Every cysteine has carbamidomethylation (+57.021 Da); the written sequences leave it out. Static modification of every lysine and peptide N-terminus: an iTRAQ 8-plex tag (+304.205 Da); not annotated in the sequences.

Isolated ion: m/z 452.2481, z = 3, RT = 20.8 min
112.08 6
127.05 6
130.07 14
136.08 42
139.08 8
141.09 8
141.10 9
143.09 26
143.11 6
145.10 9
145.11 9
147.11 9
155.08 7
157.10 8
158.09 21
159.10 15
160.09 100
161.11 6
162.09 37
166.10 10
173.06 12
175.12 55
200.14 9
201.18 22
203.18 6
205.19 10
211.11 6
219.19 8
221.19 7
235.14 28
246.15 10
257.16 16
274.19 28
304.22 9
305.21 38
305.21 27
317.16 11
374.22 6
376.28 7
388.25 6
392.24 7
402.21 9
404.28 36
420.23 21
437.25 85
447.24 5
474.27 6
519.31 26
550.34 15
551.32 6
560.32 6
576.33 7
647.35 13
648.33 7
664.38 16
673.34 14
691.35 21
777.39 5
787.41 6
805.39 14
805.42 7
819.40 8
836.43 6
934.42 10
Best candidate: VDGDNIYVR, probability 0.99
Elemental formula: C52[13C]7H95N16[15N]O19
Monoisotopic mass: 1353.7195 Da
Mass error: +2.2 ppm
Matched intensity: 46%
Bonds covered: 8 of 8
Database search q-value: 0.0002
Protein: Band 4.1-like protein 2 (Epb41l2, O70318)
Residues: 600-608
Order taken from the database: none
Ion assignments:
112.08 6 ?
127.05 6 ?
130.07 14 ?
136.08 42 immonium Y
139.08 8 ?
141.09 8 ?
141.10 9 ?
143.09 26 ?
143.11 6 ?
145.10 9 ?
145.11 9 ?
147.11 9 ?
155.08 7 ?
157.10 8 ?
158.09 21 ?
159.10 15 ?
160.09 100 ?
161.11 6 ?
162.09 37 ?
166.10 10 ?
173.06 12 internal-DG
175.12 55 y1
200.14 9 ?
201.18 22 ?
203.18 6 ?
205.19 10 ?
211.11 6 ?
219.19 8 ?
221.19 7 ?
235.14 28 ?
246.15 10 ?
257.16 16 y2-NH3
274.19 28 y2
304.22 9 ?
305.21 38 ?
305.21 27 intact tag
317.16 11 ?
374.22 6 ?
376.28 7 a1
388.25 6 ?
392.24 7 ?
402.21 9 ?
404.28 36 b1
420.23 21 y3-NH3
437.25 85 y3
447.24 5 ?
474.27 6 ?
519.31 26 b2
550.34 15 y4
551.32 6 ?
560.32 6 ?
576.33 7 b3
647.35 13 y5-NH3
648.33 7 ?
664.38 16 y5
673.34 14 b4-H2O
691.35 21 b4
777.39 5 ?
787.41 6 ?
805.39 14 b5
805.42 7 ?
819.40 8 y7-NH3
836.43 6 y7
934.42 10 y8-NH3

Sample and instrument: Species of origin: Mus musculus. Sample details: material: cultured fibroblast cells; time: 24 h treatment; medium: DMEM with 10% fetal bovine serum; mixed in run: normal NIH-3T3 and Ras-transformed NIH-3T3 cells treated with vehicle (DMSO), geldanamycin, PU-H71 or pochoxime A. The protease used was trypsin. Data were collected on TripleTOF 5600.